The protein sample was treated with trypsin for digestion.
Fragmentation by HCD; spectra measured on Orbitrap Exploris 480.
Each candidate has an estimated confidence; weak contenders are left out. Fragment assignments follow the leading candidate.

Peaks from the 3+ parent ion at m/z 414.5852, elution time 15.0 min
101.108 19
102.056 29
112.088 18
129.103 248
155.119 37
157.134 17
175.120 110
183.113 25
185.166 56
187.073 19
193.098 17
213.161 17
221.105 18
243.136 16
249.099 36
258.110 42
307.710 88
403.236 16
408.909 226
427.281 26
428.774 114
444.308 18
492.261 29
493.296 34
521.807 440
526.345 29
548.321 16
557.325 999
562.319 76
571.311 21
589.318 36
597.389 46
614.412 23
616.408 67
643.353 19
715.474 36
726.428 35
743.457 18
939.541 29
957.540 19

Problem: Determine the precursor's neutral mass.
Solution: That works out to 1240.734 Da: (m/z − 1.00728) × 3.

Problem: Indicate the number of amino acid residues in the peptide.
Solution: It contains 11 residues.

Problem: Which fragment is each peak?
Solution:
175.120 y1
444.308 y3
614.412 y5
307.710 y5 2+
743.457 y6
428.774 y7 2+
493.296 y8 2+
521.807 y9 2+
557.325 y10 2+
427.281 y3-NH3
526.345 y4-NH3
597.389 y5-NH3
726.428 y6-NH3
548.321 y10-H2O 2+
183.113 b2-NH3
101.108 a1
408.909 precursor-NH3 3+
185.166 internal VL-CO
187.073 internal GE
213.161 internal VL
243.136 internal EL
258.110 internal AGE
102.056 immonium E
112.088 immonium R-NH3

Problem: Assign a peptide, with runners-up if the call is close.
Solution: KAGELEAVLRR
Match confidence: 99%
Competing matches: n/a

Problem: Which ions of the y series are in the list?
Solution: y1, y3, y5, y6, y7, y8, y9 and y10.